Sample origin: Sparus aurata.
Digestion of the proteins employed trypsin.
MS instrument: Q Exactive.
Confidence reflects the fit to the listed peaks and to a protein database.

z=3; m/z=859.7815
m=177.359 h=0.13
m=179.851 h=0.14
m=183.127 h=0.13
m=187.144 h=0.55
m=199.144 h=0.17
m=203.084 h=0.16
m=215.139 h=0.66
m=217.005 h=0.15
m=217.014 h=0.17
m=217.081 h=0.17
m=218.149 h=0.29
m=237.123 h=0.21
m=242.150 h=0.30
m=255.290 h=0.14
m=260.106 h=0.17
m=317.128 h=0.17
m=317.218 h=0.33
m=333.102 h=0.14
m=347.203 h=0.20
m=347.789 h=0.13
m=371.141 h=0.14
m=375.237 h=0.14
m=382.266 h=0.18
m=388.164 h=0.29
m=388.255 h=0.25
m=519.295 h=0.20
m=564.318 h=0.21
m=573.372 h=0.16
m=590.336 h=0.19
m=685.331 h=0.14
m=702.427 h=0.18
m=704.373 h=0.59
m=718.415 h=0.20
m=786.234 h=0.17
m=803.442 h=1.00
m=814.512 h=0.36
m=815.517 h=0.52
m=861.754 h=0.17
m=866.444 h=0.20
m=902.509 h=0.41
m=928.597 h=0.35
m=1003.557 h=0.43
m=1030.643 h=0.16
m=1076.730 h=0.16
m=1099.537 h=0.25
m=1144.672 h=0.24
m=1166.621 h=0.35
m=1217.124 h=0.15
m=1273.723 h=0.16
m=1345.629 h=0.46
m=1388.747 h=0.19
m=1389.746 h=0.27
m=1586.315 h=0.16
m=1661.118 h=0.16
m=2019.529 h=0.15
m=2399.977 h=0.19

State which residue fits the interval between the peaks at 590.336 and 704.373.
The step is 114.037; asparagine (N) has residue mass 114.043 and matches it.

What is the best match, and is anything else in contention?
TLLQFVGTSTFSEYTVVNAMAVAK - 99%

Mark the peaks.
187.144 [a2], 215.139 [b2], 218.149 [y2], 242.150 [internal-AVA], 317.128 [internal-NAM], 317.218 [y3], 388.164 [internal-NAMA], 388.255 [y4], 519.295 [y5], 590.336 [y6], 704.373 [y7], 803.442 [y8], 902.509 [y9], 1003.557 [y10], 1166.621 [y11]

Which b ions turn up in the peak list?
b2.